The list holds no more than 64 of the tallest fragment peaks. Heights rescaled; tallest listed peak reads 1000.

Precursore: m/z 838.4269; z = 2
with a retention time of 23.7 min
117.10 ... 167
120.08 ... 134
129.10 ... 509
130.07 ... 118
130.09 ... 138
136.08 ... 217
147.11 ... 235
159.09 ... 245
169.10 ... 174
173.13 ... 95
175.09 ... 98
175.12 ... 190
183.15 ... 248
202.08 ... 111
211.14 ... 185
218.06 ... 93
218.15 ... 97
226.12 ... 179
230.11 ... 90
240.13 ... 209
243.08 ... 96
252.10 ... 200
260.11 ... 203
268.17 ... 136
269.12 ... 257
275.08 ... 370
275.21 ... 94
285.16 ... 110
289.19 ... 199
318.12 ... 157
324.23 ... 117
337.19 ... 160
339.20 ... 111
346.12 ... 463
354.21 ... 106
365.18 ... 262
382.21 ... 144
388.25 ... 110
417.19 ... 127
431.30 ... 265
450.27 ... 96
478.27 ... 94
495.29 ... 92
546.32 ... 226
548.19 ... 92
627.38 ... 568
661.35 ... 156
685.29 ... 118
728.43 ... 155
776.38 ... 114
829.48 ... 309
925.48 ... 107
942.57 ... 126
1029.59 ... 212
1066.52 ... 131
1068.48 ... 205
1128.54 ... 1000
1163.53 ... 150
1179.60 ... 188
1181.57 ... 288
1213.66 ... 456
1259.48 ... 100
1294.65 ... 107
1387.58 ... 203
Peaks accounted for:
129.10 y1-H2O
130.09 y1-NH3
147.11 y1
159.09 imm(W)
218.15 y2
240.13 int(PAA)
260.11 b2
275.08 int(C[Carbamidomethyl]GG)
289.19 y3
339.20 int(PAAV)
346.12 int(C[Carbamidomethyl]GGA)
388.25 y4
627.38 y7
728.43 y8
829.48 y9
942.57 y10
1029.59 y11
1213.66 y12-H2O
Top hit: VC[Carbamidomethyl]GGAW[Oxidation]SLTTPAAVAAK, 70%; else other, 30%
Measured neutral mass: 1674.839 Da

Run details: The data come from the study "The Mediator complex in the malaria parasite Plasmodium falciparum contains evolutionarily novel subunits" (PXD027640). The sample under study is from Plasmodium falciparum 3D7. The study asks whether Plasmodium falciparum has a Mediator complex. It identifies interaction partners of the conserved Mediator subunit PfMed31 by co-immunoprecipitation of HA-tagged PfMed31 from parasites, followed by mass spectrometry. Only one pull-down run is deposited. The sample: strain: 3D7; genotype: PfMed31 HA-tagged; treatment: bait: PfMed31-HA. Cleavage enzyme: trypsin. What were the spectra measured on? Q Exactive.